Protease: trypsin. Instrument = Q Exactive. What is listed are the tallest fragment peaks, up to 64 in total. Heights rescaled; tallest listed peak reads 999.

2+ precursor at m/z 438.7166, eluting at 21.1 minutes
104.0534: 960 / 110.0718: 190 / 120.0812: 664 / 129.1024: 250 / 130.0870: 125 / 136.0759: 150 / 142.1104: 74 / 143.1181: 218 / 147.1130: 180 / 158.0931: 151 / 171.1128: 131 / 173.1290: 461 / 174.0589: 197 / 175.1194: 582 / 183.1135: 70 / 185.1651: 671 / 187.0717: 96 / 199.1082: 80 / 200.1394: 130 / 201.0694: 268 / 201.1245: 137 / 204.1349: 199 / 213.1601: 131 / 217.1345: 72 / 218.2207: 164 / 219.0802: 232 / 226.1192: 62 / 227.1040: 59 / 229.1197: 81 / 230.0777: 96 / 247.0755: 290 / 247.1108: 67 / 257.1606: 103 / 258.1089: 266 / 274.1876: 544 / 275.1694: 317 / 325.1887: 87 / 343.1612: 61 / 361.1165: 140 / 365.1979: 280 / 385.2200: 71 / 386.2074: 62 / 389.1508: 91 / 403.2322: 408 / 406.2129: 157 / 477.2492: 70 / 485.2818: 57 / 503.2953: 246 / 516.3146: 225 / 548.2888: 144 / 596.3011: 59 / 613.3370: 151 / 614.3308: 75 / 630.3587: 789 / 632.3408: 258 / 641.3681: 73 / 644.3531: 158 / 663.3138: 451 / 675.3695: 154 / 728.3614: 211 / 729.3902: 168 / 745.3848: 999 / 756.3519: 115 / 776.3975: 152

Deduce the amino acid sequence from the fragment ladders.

At charge 2+, a precursor m/z of 438.7166 gives a neutral mass of 875.419 Da.

y series, read from the C-terminus, beginning at water plus a proton (19.018):
y1 175.1194: +156.1016 = R
y2 274.1876: +99.0682 = V
y3 403.2322: +129.0446 = E
y4 516.3146: +113.0824 = L/I
y5 630.3587: +114.0441 = N
y6 745.3848: +115.0261 = D
From the end of the y ladder to the whole peptide (MH+): 131.04 = M

b-ion series, N-terminus onward, starting at 1.007 (a proton):
b2 247.0755: +246.0682 = maybe D + M; order not shown
b3 361.1165: +114.0410 = N

Matched to MDNIEVR, 875.417 Da calc. These steps cannot tell L from I.

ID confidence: 0.99
What each peak is: 745.3848: y6, 104.0534: Imm-M, 630.3587: y5, 175.1194: y1, 274.1876: y2, 403.2322: y3, 247.0755: b2, 219.0802: a2, 516.3146: y4, 728.3614: y6-NH3, 158.0931: y1-NH3, 613.3370: y5-NH3, 361.1165: b3, 201.1245: int(EV-CO), 257.1606: y2-NH3, 230.0777: int(DN), 229.1197: int(EV), 385.2200: y3-H2O, 386.2074: y3-NH3, 343.1612: int(DNI)
Probable co-eluting peptide: VLDAAMAGK (2+, m/z 438.24): 147.1130: y1, 204.1349: y2, 213.1601: b2, 275.1694: y3, 406.2129: y4, 477.2492: y5, 548.2888: y6, 663.3138: y7, 776.3975: y8